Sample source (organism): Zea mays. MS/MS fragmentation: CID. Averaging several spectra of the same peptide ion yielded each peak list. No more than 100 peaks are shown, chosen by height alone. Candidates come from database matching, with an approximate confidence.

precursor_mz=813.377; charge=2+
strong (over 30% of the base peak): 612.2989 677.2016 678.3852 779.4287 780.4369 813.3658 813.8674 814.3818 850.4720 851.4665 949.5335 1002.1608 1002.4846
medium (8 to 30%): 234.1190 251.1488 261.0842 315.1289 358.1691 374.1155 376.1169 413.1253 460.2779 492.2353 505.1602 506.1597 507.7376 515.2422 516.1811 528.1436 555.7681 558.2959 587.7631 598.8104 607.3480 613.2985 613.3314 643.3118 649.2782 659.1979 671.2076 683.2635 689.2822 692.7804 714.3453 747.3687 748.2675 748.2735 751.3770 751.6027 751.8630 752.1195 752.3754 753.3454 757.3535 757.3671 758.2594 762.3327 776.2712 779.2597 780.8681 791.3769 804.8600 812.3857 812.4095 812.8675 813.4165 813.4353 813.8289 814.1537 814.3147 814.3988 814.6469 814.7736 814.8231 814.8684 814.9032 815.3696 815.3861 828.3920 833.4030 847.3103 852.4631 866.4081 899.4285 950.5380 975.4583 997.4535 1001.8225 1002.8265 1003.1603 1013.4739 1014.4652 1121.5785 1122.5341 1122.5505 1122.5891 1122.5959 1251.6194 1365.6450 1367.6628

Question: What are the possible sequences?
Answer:
1. MEDEGDVATAFTLAR - very high, 99%

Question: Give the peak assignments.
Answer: 261.0842: b2, 374.1155: EDE internal, 376.1169: b3, 460.2779: y4, 505.1602: b4, 506.1597: b4 isotope, 607.3480: y5, 659.1979: b6-H2O, 677.2016: b6, 678.3852: y6, 748.2735: a7, 758.2594: b7-H2O, 776.2712: b7, 779.4287: y7, 780.4369: y7 isotope, 804.8600: parent-NH3^2, 813.3658: parent^2, 847.3103: b8, 850.4720: y8, 851.4665: y8 isotope, 852.4631: y8 2nd isotope, 949.5335: y9, 950.5380: y9 isotope, 1121.5785: y11, 1122.5891: y11 isotope, 1365.6450: y13

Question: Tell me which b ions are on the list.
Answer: b2, b3, b4, b6, b7 and b8.

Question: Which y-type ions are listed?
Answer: y4, y5, y6, y7, y8, y9, y11 and y13.